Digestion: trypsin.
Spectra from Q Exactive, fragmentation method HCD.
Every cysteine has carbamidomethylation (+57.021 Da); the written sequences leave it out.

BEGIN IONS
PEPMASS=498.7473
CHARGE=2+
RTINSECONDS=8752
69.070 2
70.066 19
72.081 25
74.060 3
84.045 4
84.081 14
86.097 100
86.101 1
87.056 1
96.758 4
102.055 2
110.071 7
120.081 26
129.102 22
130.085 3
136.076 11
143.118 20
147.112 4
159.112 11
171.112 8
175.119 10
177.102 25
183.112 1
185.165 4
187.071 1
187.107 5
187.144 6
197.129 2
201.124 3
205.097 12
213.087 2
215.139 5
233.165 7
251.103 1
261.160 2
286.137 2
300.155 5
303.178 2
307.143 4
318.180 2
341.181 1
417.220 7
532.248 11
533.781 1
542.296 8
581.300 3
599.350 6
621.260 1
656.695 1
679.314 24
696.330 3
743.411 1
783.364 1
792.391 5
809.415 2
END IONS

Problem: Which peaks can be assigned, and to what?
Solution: 84.045 [imm(Q-NH3)], 86.097 [imm(L/I)], 87.056 [imm(N)], 120.081 [imm(F)], 175.119 [y1], 177.102 [a2], 205.097 [b2], 233.165 [int. FI-CO], 261.160 [int. FI], 318.180 [b3], 417.220 [y3], 532.248 [y4], 679.314 [y5], 792.391 [y6]

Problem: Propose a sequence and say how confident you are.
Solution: GFIFDQNR
ID confidence: secure, 99%

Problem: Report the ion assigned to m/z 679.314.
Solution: The signal at m/z 679.314 is annotated y5: the last 5 residues (FDQNR), charge 1+.

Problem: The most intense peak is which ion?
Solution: Peak m/z 86.097 -> imm(L/I): the immonium ion of leucine or isoleucine.